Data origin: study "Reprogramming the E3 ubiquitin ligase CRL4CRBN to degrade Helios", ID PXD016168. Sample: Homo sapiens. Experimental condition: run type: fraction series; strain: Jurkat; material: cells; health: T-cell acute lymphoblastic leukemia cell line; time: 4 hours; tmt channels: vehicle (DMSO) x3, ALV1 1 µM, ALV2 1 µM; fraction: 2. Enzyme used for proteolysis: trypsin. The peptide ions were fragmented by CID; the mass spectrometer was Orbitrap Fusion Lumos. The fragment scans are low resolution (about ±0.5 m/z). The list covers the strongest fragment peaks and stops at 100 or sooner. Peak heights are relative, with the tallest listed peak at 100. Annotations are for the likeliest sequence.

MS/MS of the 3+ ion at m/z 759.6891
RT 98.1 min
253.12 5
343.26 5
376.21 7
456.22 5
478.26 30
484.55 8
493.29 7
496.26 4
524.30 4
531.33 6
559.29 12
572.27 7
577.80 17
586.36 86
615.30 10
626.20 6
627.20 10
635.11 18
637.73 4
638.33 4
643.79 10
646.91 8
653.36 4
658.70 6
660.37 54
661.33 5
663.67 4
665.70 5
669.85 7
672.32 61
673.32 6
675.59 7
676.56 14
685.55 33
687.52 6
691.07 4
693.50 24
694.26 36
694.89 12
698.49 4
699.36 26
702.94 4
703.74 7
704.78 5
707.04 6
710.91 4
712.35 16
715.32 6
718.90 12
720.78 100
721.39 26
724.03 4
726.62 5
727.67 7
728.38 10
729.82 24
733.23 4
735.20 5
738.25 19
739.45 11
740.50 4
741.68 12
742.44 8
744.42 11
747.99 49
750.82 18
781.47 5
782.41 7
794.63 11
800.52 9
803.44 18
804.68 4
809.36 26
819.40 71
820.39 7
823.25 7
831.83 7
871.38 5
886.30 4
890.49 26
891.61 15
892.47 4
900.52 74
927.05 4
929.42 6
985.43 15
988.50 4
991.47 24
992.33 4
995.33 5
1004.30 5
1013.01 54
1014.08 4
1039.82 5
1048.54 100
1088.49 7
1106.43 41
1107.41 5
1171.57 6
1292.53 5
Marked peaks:
- 253.12: y2 +AY
- 478.26: y4 +PQ
- 615.30: y5 +H
- 672.32: y6 +G
- 819.40: y7 +F
- 890.49: y8 +A
- 991.47: y9 +T
- 496.26: y9^2
- 1106.43: y10 +D
- 1292.53: y11 +W
- 646.91: y11^2
- 809.36: y14^2 +PNN
- 559.29: b3 +(+229.16)-NTN
- 660.37: b4 +T
- 871.38: b6 +PN
- 985.43: b7 +N
- 1171.57: b8 +W
- 586.36: b8^2
- 643.79: b9^2 +D
- 694.26: b10^2 +T
- 729.82: b11^2 +A
- 803.44: b12^2 +F
- 900.52: b14^2 +GH
- 1013.01: b16^2 +PQ
- 1048.54: b17^2 +A
- 1088.49: y10-H2O
- 800.52: y14-H2O^2
- 635.11: b9-H2O^2
- 685.55: b10-H2O^2
- 720.78: b11-H2O^2
- 794.63: b12-H2O^2
- 531.33: a3
- 661.33: b4+i
- 673.32: y6+i
- 820.39: y7+i
- 891.61: y8+i
- 992.33: y9+i
- 1107.41: y10+i
Possible identities:
- (+229.16)-NTNTPNNWDTAFGHPQAY, 99%
Elemental formula: C98[13C]4H142N27[15N]O32
Mass error: +0.2 ppm
Intensity explained: 66%
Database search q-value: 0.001
Neutral mass: 2276.045 Da
Residues whose order the peaks leave open: N1-N3, P5-N6, P15-Q16